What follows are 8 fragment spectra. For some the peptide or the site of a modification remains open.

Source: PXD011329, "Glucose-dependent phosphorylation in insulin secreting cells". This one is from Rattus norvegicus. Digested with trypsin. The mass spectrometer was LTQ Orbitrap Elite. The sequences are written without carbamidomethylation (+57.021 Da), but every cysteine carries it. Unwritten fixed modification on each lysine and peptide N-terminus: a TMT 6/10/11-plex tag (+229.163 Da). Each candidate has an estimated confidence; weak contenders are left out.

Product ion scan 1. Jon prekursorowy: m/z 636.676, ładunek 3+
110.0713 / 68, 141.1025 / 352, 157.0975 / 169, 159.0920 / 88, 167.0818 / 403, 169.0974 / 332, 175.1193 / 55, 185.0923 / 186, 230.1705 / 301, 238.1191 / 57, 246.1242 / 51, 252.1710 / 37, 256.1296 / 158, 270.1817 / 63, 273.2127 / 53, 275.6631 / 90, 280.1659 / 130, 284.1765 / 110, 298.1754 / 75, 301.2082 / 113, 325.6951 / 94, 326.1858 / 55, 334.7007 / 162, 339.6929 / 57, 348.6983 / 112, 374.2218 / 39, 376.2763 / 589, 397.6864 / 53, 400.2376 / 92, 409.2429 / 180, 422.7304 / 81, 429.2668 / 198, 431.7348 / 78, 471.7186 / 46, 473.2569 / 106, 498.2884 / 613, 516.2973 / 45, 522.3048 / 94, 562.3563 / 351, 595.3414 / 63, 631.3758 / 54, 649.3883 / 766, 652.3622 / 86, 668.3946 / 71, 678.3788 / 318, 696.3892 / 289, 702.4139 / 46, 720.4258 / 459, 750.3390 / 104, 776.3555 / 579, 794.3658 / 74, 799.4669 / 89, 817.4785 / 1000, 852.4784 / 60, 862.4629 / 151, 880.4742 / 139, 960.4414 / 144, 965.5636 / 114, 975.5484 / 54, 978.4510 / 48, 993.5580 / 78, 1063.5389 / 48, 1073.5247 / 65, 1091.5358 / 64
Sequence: AQS[+79.9663]PTPSLPASWK, probability 99%
What each peak is:
110.0713 / 68 <?>, 141.1025 / 352 <internal-PA-CO>, 157.0975 / 169 <internal-PS-CO>, 159.0920 / 88 <W immonium>, 167.0818 / 403 <internal-PS-H2O>, 169.0974 / 332 <internal-PA>, 175.1193 / 55 <?>, 185.0923 / 186 <internal-PS>, 230.1705 / 301 <cleaved tag>, 238.1191 / 57 <internal-PAS-H2O>, 246.1242 / 51 <?>, 252.1710 / 37 <?>, 256.1296 / 158 <internal-PAS>, 270.1817 / 63 <?>, 273.2127 / 53 <a1+>, 275.6631 / 90 <?>, 280.1659 / 130 <internal-PSL-H2O>, 284.1765 / 110 <?>, 298.1754 / 75 <internal-PSL>, 301.2082 / 113 <b1+>, 325.6951 / 94 <?>, 326.1858 / 55 <?>, 334.7007 / 162 <?>, 339.6929 / 57 <?>, 348.6983 / 112 <?>, 374.2218 / 39 <?>, 376.2763 / 589 <y1+>, 397.6864 / 53 <?>, 400.2376 / 92 <y5-H2O++>, 409.2429 / 180 <y5++>, 422.7304 / 81 <?>, 429.2668 / 198 <b2+>, 431.7348 / 78 <?>, 471.7186 / 46 <?>, 473.2569 / 106 <?>, 498.2884 / 613 <b3-H3PO4+>, 516.2973 / 45 <?>, 522.3048 / 94 <?>, 562.3563 / 351 <y2+>, 595.3414 / 63 <b4-H3PO4+>, 631.3758 / 54 <y3-H2O+>, 649.3883 / 766 <y3+>, 652.3622 / 86 <?>, 668.3946 / 71 <?>, 678.3788 / 318 <?>, 696.3892 / 289 <b5-H3PO4+>, 702.4139 / 46 <y4-H2O+>, 720.4258 / 459 <y4+>, 750.3390 / 104 <?>, 776.3555 / 579 <b5-H2O+>, 794.3658 / 74 <b5+>, 799.4669 / 89 <y5-H2O+>, 817.4785 / 1000 <y5+>, 852.4784 / 60 <?>, 862.4629 / 151 <?>, 880.4742 / 139 <b7-H3PO4+>, 960.4414 / 144 <b7-H2O+>, 965.5636 / 114 <?>, 975.5484 / 54 <?>, 978.4510 / 48 <b7+>, 993.5580 / 78 <b8-H3PO4+>, 1063.5389 / 48 <a8+>, 1073.5247 / 65 <b8-H2O+>, 1091.5358 / 64 <b8+>

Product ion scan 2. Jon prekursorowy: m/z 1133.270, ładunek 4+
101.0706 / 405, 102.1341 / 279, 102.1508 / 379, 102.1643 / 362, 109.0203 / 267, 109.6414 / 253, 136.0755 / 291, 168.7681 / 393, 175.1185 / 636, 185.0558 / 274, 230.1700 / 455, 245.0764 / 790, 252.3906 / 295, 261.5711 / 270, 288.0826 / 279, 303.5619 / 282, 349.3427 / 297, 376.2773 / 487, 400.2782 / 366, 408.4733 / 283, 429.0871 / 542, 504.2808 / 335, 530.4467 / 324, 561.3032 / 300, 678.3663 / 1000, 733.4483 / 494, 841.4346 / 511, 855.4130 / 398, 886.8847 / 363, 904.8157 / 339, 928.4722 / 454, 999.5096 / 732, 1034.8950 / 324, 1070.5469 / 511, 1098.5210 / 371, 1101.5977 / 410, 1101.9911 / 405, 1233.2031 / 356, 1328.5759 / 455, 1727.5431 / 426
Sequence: AVYDYSAADEDEVSFQDGDTIVNVQQIDDGWMYGTVER, probability 90%
What each peak is:
101.0706 / 405 <Q immonium>, 102.1341 / 279 <?>, 102.1508 / 379 <?>, 102.1643 / 362 <?>, 109.0203 / 267 <?>, 109.6414 / 253 <?>, 136.0755 / 291 <Y immonium>, 168.7681 / 393 <?>, 175.1185 / 636 <y1+>, 185.0558 / 274 <?>, 230.1700 / 455 <cleaved tag>, 245.0764 / 790 <?>, 252.3906 / 295 <?>, 261.5711 / 270 <?>, 288.0826 / 279 <internal-DGD>, 303.5619 / 282 <?>, 349.3427 / 297 <?>, 376.2773 / 487 <?>, 400.2782 / 366 <b2+>, 408.4733 / 283 <?>, 429.0871 / 542 <?>, 504.2808 / 335 <y4+>, 530.4467 / 324 <?>, 561.3032 / 300 <y5+>, 678.3663 / 1000 <b4+>, 733.4483 / 494 <?>, 841.4346 / 511 <b5+>, 855.4130 / 398 <y7+>, 886.8847 / 363 <?>, 904.8157 / 339 <?>, 928.4722 / 454 <b6+>, 999.5096 / 732 <b7+>, 1034.8950 / 324 <?>, 1070.5469 / 511 <b8+>, 1098.5210 / 371 <y9+>, 1101.5977 / 410 <?>, 1101.9911 / 405 <?>, 1233.2031 / 356 <?>, 1328.5759 / 455 <y11+>, 1727.5431 / 426 <?>

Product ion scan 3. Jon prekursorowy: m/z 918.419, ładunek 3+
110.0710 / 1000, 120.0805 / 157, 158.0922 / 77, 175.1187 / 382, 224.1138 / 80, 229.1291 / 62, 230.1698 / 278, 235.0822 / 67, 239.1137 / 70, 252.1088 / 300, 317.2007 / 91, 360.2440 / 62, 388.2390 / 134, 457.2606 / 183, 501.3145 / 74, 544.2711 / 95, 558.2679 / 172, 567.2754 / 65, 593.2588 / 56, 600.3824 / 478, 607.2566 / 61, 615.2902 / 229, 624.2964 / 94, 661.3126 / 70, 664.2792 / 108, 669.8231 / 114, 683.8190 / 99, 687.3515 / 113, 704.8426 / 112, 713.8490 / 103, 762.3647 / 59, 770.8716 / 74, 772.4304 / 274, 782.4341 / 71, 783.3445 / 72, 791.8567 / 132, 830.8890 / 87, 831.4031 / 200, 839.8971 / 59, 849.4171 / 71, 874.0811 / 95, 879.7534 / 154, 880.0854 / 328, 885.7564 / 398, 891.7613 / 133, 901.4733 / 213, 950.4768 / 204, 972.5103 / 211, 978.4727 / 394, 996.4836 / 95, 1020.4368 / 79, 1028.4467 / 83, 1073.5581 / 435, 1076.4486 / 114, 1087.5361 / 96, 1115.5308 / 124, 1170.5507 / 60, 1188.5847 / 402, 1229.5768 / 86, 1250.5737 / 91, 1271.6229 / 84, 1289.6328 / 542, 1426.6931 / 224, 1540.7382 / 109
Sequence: SAS[+79.9663]TESGFHNHTDTAEGDVLAAAR, probability 45%; else SAST[+79.9663]ESGFHNHTDTAEGDVLAAAR, probability 25%; else SASTES[+79.9663]GFHNHTDTAEGDVLAAAR, probability 25%
The doubt is over which residue is modified.
What each peak is for the leading candidate:
110.0710 / 1000 <H immonium>, 120.0805 / 157 <F immonium>, 158.0922 / 77 <y1-NH3+>, 175.1187 / 382 <y1+>, 224.1138 / 80 <internal-HN-CO>, 229.1291 / 62 <y2-NH3+>, 230.1698 / 278 <cleaved tag>, 235.0822 / 67 <?>, 239.1137 / 70 <internal-HT>, 252.1088 / 300 <internal-HN>, 317.2007 / 91 <b1+>, 360.2440 / 62 <a2+>, 388.2390 / 134 <b2+>, 457.2606 / 183 <b3-H3PO4+>, 501.3145 / 74 <y5+>, 544.2711 / 95 <?>, 558.2679 / 172 <b9-H3PO4++>, 567.2754 / 65 <?>, 593.2588 / 56 <?>, 600.3824 / 478 <y6+>, 607.2566 / 61 <b9++>, 615.2902 / 229 <b10-H3PO4++>, 624.2964 / 94 <?>, 661.3126 / 70 <?>, 664.2792 / 108 <b10++>, 669.8231 / 114 <?>, 683.8190 / 99 <b11-H3PO4++>, 687.3515 / 113 <b5-H3PO4+>, 704.8426 / 112 <y14-H2O++>, 713.8490 / 103 <y14++>, 762.3647 / 59 <y15-NH3++>, 770.8716 / 74 <y15++>, 772.4304 / 274 <y8+>, 782.4341 / 71 <?>, 783.3445 / 72 <?>, 791.8567 / 132 <b13-H3PO4++>, 830.8890 / 87 <y16-NH3++>, 831.4031 / 200 <b7-H3PO4+>, 839.8971 / 59 <?>, 849.4171 / 71 <?>, 874.0811 / 95 <?>, 879.7534 / 154 <?>, 880.0854 / 328 <?>, 885.7564 / 398 <precursor-H3PO4+++>, 891.7613 / 133 <?>, 901.4733 / 213 <y9+>, 950.4768 / 204 <?>, 972.5103 / 211 <y10+>, 978.4727 / 394 <b8-H3PO4+>, 996.4836 / 95 <?>, 1020.4368 / 79 <?>, 1028.4467 / 83 <b18-H3PO4++>, 1073.5581 / 435 <y11+>, 1076.4486 / 114 <b8+>, 1087.5361 / 96 <?>, 1115.5308 / 124 <b9-H3PO4+>, 1170.5507 / 60 <?>, 1188.5847 / 402 <y12+>, 1229.5768 / 86 <b10-H3PO4+>, 1250.5737 / 91 <?>, 1271.6229 / 84 <y13-H2O+>, 1289.6328 / 542 <y13+>, 1426.6931 / 224 <y14+>, 1540.7382 / 109 <y15+>

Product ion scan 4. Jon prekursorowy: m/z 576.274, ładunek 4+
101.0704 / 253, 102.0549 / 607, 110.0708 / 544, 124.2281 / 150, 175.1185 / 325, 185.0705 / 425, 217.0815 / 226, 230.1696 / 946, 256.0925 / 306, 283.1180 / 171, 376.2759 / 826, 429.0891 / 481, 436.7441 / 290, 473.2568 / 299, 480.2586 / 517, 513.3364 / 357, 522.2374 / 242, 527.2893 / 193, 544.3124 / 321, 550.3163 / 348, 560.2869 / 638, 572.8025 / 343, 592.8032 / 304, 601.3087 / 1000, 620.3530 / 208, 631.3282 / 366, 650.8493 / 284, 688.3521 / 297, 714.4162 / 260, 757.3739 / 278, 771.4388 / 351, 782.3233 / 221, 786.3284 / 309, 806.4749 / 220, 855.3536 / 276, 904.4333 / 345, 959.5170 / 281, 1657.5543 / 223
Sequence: SS[+79.9663]SSAGSEVGGQSTGSNHK, probability 30%; else SSS[+79.9663]SAGSEVGGQSTGSNHK, probability 25%; else S[+79.9663]SSSAGSEVGGQSTGSNHK, probability 25%; else SSSS[+79.9663]AGSEVGGQSTGSNHK, probability 15%
The doubt is over which residue is modified.
What each peak is for the leading candidate:
101.0704 / 253 <Q immonium>, 102.0549 / 607 <E immonium>, 110.0708 / 544 <H immonium>, 124.2281 / 150 <?>, 175.1185 / 325 <?>, 185.0705 / 425 <?>, 217.0815 / 226 <internal-SE>, 230.1696 / 946 <cleaved tag>, 256.0925 / 306 <?>, 283.1180 / 171 <?>, 376.2759 / 826 <y1+>, 429.0891 / 481 <?>, 436.7441 / 290 <y6++>, 473.2568 / 299 <b3-H3PO4+>, 480.2586 / 517 <y7++>, 513.3364 / 357 <y2+>, 522.2374 / 242 <?>, 527.2893 / 193 <?>, 544.3124 / 321 <?>, 550.3163 / 348 <?>, 560.2869 / 638 <b4-H3PO4+>, 572.8025 / 343 <y9++>, 592.8032 / 304 <y10-NH3++>, 601.3087 / 1000 <y10++>, 620.3530 / 208 <?>, 631.3282 / 366 <b5-H3PO4+>, 650.8493 / 284 <y11++>, 688.3521 / 297 <b6-H3PO4+>, 714.4162 / 260 <y4+>, 757.3739 / 278 <?>, 771.4388 / 351 <y5+>, 782.3233 / 221 <?>, 786.3284 / 309 <b6+>, 806.4749 / 220 <?>, 855.3536 / 276 <b7-H2O+>, 904.4333 / 345 <b8-H3PO4+>, 959.5170 / 281 <y7+>, 1657.5543 / 223 <?>

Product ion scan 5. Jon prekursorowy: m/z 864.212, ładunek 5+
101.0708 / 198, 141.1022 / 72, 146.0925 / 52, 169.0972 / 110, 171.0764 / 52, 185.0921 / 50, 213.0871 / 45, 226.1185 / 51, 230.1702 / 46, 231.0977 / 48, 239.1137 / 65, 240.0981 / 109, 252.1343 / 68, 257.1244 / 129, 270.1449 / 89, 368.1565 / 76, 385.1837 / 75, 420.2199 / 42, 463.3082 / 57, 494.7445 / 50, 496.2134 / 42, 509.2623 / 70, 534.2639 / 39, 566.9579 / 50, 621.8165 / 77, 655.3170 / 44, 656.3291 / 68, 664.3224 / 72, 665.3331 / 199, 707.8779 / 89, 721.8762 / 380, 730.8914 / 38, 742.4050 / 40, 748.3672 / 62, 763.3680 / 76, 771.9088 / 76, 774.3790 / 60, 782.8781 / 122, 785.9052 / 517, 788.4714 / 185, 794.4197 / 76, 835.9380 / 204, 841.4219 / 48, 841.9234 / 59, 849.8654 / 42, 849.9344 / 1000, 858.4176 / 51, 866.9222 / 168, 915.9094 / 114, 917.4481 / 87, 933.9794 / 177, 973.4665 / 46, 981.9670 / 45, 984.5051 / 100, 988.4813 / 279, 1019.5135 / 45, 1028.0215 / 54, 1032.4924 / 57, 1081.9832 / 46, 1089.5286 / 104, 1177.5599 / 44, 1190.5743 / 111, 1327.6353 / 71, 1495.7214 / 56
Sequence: AQSEESRPQSLQQPATSTTETPAS[+79.9663]PAHTTPQTQNTSGR, probability 99%
What each peak is:
101.0708 / 198 <Q immonium>, 141.1022 / 72 <internal-PA-CO>, 146.0925 / 52 <?>, 169.0972 / 110 <internal-PA>, 171.0764 / 52 <?>, 185.0921 / 50 <?>, 213.0871 / 45 <internal-TE-H2O>, 226.1185 / 51 <internal-PQ>, 230.1702 / 46 <cleaved tag>, 231.0977 / 48 <internal-TE>, 239.1137 / 65 <internal-HT>, 240.0981 / 109 <?>, 252.1343 / 68 <internal-PAT-H2O>, 257.1244 / 129 <internal-QQ>, 270.1449 / 89 <internal-PAT>, 368.1565 / 76 <?>, 385.1837 / 75 <?>, 420.2199 / 42 <y4+>, 463.3082 / 57 <?>, 494.7445 / 50 <y9++>, 496.2134 / 42 <?>, 509.2623 / 70 <b7++>, 534.2639 / 39 <y5+>, 566.9579 / 50 <?>, 621.8165 / 77 <b9++>, 655.3170 / 44 <y12-H2O++>, 656.3291 / 68 <b10-H2O++>, 664.3224 / 72 <y12++>, 665.3331 / 199 <b10++>, 707.8779 / 89 <?>, 721.8762 / 380 <b11++>, 730.8914 / 38 <?>, 742.4050 / 40 <?>, 748.3672 / 62 <y14++>, 763.3680 / 76 <y7+>, 771.9088 / 76 <?>, 774.3790 / 60 <b5+>, 782.8781 / 122 <y15-H3PO4++>, 785.9052 / 517 <b12++>, 788.4714 / 185 <?>, 794.4197 / 76 <?>, 835.9380 / 204 <?>, 841.4219 / 48 <b13-NH3++>, 841.9234 / 59 <b13-NH3++ 13C>, 849.8654 / 42 <?>, 849.9344 / 1000 <b13++>, 858.4176 / 51 <?>, 866.9222 / 168 <y17-H3PO4++>, 915.9094 / 114 <y17++>, 917.4481 / 87 <y18-H3PO4++>, 933.9794 / 177 <b15++>, 973.4665 / 46 <?>, 981.9670 / 45 <y19-H3PO4++>, 984.5051 / 100 <b16++>, 988.4813 / 279 <y9+>, 1019.5135 / 45 <b17-NH3++>, 1028.0215 / 54 <b17++>, 1032.4924 / 57 <y20-H3PO4++>, 1081.9832 / 46 <?>, 1089.5286 / 104 <y10+>, 1177.5599 / 44 <?>, 1190.5743 / 111 <y11+>, 1327.6353 / 71 <y12+>, 1495.7214 / 56 <y14+>

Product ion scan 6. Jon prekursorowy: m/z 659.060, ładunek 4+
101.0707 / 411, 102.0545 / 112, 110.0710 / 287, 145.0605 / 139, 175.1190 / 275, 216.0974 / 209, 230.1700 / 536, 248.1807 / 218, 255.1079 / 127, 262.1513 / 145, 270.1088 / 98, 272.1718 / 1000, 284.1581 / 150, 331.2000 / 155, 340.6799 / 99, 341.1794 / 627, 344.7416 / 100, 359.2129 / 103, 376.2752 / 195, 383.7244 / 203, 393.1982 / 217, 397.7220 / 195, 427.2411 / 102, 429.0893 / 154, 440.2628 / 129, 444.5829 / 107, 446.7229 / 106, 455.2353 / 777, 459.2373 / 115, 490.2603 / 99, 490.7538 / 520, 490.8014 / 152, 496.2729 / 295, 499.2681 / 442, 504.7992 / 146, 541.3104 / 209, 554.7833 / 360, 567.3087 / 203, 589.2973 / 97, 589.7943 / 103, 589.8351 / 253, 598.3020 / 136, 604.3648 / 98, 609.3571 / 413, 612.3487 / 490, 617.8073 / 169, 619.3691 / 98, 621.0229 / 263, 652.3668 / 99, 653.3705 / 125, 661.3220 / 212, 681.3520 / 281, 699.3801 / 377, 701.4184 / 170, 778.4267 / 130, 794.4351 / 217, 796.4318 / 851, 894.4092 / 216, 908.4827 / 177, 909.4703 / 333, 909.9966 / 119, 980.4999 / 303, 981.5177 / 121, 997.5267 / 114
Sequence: EHANIDAQSGSQASNPSATVS[+79.9663]PR, probability 98%
What each peak is:
101.0707 / 411 <Q immonium>, 102.0545 / 112 <E immonium>, 110.0710 / 287 <H immonium>, 145.0605 / 139 <internal-SG>, 175.1190 / 275 <y1+>, 216.0974 / 209 <internal-QS>, 230.1700 / 536 <cleaved tag>, 248.1807 / 218 <?>, 255.1079 / 127 <?>, 262.1513 / 145 <?>, 270.1088 / 98 <?>, 272.1718 / 1000 <y2+>, 284.1581 / 150 <b3++>, 331.2000 / 155 <?>, 340.6799 / 99 <?>, 341.1794 / 627 <b4++>, 344.7416 / 100 <?>, 359.2129 / 103 <b1+>, 376.2752 / 195 <?>, 383.7244 / 203 <?>, 393.1982 / 217 <?>, 397.7220 / 195 <b5++>, 427.2411 / 102 <?>, 429.0893 / 154 <?>, 440.2628 / 129 <y4-H3PO4+>, 444.5829 / 107 <?>, 446.7229 / 106 <b6-NH3++>, 455.2353 / 777 <b6++>, 459.2373 / 115 <?>, 490.2603 / 99 <?>, 490.7538 / 520 <b7++>, 490.8014 / 152 <?>, 496.2729 / 295 <b2+>, 499.2681 / 442 <?>, 504.7992 / 146 <?>, 541.3104 / 209 <y5-H3PO4+>, 554.7833 / 360 <b8++>, 567.3087 / 203 <b3+>, 589.2973 / 97 <b9-H2O++>, 589.7943 / 103 <b9-H2O++ 13C>, 589.8351 / 253 <?>, 598.3020 / 136 <b9++>, 604.3648 / 98 <?>, 609.3571 / 413 <?>, 612.3487 / 490 <y6-H3PO4+>, 617.8073 / 169 <b10-H2O++>, 619.3691 / 98 <?>, 621.0229 / 263 <?>, 652.3668 / 99 <?>, 653.3705 / 125 <?>, 661.3220 / 212 <b11-H2O++>, 681.3520 / 281 <b4+>, 699.3801 / 377 <y7-H3PO4+>, 701.4184 / 170 <?>, 778.4267 / 130 <?>, 794.4351 / 217 <b5+>, 796.4318 / 851 <y8-H3PO4+>, 894.4092 / 216 <y8+>, 908.4827 / 177 <?>, 909.4703 / 333 <b6+>, 909.9966 / 119 <?>, 980.4999 / 303 <b7+>, 981.5177 / 121 <?>, 997.5267 / 114 <?>

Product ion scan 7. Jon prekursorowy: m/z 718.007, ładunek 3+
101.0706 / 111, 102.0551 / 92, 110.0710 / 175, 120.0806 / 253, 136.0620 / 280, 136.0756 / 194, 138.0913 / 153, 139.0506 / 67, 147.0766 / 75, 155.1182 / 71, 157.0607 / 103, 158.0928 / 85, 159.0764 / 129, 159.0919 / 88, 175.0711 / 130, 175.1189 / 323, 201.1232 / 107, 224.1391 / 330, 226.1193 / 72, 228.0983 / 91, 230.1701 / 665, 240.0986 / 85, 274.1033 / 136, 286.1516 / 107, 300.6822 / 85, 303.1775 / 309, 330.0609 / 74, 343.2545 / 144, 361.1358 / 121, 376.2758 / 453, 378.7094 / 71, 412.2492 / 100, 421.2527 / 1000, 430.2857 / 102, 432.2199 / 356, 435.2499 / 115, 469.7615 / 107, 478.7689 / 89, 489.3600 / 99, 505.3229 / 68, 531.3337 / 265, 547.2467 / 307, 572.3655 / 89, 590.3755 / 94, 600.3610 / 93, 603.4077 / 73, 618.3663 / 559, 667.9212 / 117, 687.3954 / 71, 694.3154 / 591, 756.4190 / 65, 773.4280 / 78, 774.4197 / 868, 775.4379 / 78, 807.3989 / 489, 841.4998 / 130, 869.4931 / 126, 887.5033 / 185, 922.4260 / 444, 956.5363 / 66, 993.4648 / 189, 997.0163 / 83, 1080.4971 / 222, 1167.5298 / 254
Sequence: LSTSSS[+79.9663]ISSADLFDEQR, probability 50%; else LSTSS[+79.9663]SISSADLFDEQR, probability 40%; else LSTS[+79.9663]SSISSADLFDEQR, probability 10%
The doubt is over which residue is modified.
What each peak is for the leading candidate:
101.0706 / 111 <Q immonium>, 102.0551 / 92 <E immonium>, 110.0710 / 175 <?>, 120.0806 / 253 <F immonium>, 136.0620 / 280 <?>, 136.0756 / 194 <?>, 138.0913 / 153 <?>, 139.0506 / 67 <?>, 147.0766 / 75 <internal-SS-CO>, 155.1182 / 71 <?>, 157.0607 / 103 <internal-SS-H2O>, 158.0928 / 85 <y1-NH3+>, 159.0764 / 129 <internal-SA>, 159.0919 / 88 <?>, 175.0711 / 130 <internal-SS>, 175.1189 / 323 <y1+>, 201.1232 / 107 <internal-IS>, 224.1391 / 330 <?>, 226.1193 / 72 <?>, 228.0983 / 91 <?>, 230.1701 / 665 <cleaved tag>, 240.0986 / 85 <?>, 274.1033 / 136 <internal-SAD>, 286.1516 / 107 <y2-NH3+>, 300.6822 / 85 <?>, 303.1775 / 309 <y2+>, 330.0609 / 74 <?>, 343.2545 / 144 <b1+>, 361.1358 / 121 <internal-SSAD>, 376.2758 / 453 <?>, 378.7094 / 71 <?>, 412.2492 / 100 <?>, 421.2527 / 1000 <?>, 430.2857 / 102 <b2+>, 432.2199 / 356 <y3+>, 435.2499 / 115 <?>, 469.7615 / 107 <?>, 478.7689 / 89 <?>, 489.3600 / 99 <?>, 505.3229 / 68 <?>, 531.3337 / 265 <b3+>, 547.2467 / 307 <y4+>, 572.3655 / 89 <?>, 590.3755 / 94 <?>, 600.3610 / 93 <b4-H2O+>, 603.4077 / 73 <?>, 618.3663 / 559 <b4+>, 667.9212 / 117 <?>, 687.3954 / 71 <?>, 694.3154 / 591 <y5+>, 756.4190 / 65 <?>, 773.4280 / 78 <?>, 774.4197 / 868 <b6-H3PO4+>, 775.4379 / 78 <?>, 807.3989 / 489 <y6+>, 841.4998 / 130 <?>, 869.4931 / 126 <?>, 887.5033 / 185 <b7-H3PO4+>, 922.4260 / 444 <y7+>, 956.5363 / 66 <?>, 993.4648 / 189 <y8+>, 997.0163 / 83 <?>, 1080.4971 / 222 <y9+>, 1167.5298 / 254 <y10+>

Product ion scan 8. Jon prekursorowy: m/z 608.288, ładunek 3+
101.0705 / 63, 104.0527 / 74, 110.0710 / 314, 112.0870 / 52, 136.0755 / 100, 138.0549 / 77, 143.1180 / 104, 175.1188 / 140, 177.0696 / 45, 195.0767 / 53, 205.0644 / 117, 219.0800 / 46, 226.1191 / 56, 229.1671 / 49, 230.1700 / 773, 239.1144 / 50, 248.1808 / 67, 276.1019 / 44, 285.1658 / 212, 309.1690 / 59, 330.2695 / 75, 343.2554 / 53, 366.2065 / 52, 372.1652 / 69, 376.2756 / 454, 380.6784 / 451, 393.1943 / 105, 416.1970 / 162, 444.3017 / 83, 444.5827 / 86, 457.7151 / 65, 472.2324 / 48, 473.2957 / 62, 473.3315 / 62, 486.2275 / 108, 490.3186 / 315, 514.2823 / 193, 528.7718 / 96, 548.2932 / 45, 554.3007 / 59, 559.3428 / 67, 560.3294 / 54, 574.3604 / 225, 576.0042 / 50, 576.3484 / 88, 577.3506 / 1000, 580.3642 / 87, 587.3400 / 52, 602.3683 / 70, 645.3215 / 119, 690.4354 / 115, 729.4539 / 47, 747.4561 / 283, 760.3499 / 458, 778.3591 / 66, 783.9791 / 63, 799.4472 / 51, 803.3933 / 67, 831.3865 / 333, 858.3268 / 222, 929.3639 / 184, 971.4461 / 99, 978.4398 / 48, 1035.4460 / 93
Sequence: SQS[+79.9663]MDAM[+15.9949]GLSNK, probability 50%; else S[+79.9663]QSMDAM[+15.9949]GLSNK, probability 45%
The doubt is over which residue is modified.
What each peak is for the leading candidate:
101.0705 / 63 <Q immonium>, 104.0527 / 74 <M immonium>, 110.0710 / 314 <?>, 112.0870 / 52 <?>, 136.0755 / 100 <?>, 138.0549 / 77 <?>, 143.1180 / 104 <?>, 175.1188 / 140 <?>, 177.0696 / 45 <internal-M[+15.9949]G-CO>, 195.0767 / 53 <?>, 205.0644 / 117 <internal-M[+15.9949]G>, 219.0800 / 46 <internal-AM[+15.9949]>, 226.1191 / 56 <?>, 229.1671 / 49 <?>, 230.1700 / 773 <cleaved tag>, 239.1144 / 50 <?>, 248.1808 / 67 <?>, 276.1019 / 44 <internal-AM[+15.9949]G>, 285.1658 / 212 <?>, 309.1690 / 59 <?>, 330.2695 / 75 <?>, 343.2554 / 53 <?>, 366.2065 / 52 <?>, 372.1652 / 69 <?>, 376.2756 / 454 <y1+>, 380.6784 / 451 <?>, 393.1943 / 105 <?>, 416.1970 / 162 <?>, 444.3017 / 83 <?>, 444.5827 / 86 <?>, 457.7151 / 65 <?>, 472.2324 / 48 <?>, 473.2957 / 62 <y2-NH3+>, 473.3315 / 62 <?>, 486.2275 / 108 <?>, 490.3186 / 315 <y2+>, 514.2823 / 193 <b3-H3PO4+>, 528.7718 / 96 <?>, 548.2932 / 45 <?>, 554.3007 / 59 <?>, 559.3428 / 67 <y3-H2O+>, 560.3294 / 54 <y3-NH3+>, 574.3604 / 225 <?>, 576.0042 / 50 <?>, 576.3484 / 88 <?>, 577.3506 / 1000 <y3+>, 580.3642 / 87 <?>, 587.3400 / 52 <?>, 602.3683 / 70 <?>, 645.3215 / 119 <b4-H3PO4+>, 690.4354 / 115 <y4+>, 729.4539 / 47 <?>, 747.4561 / 283 <y5+>, 760.3499 / 458 <b5-H3PO4+>, 778.3591 / 66 <?>, 783.9791 / 63 <?>, 799.4472 / 51 <?>, 803.3933 / 67 <?>, 831.3865 / 333 <b6-H3PO4+>, 858.3268 / 222 <b5+>, 929.3639 / 184 <b6+>, 971.4461 / 99 <?>, 978.4398 / 48 <?>, 1035.4460 / 93 <b8-H3PO4+>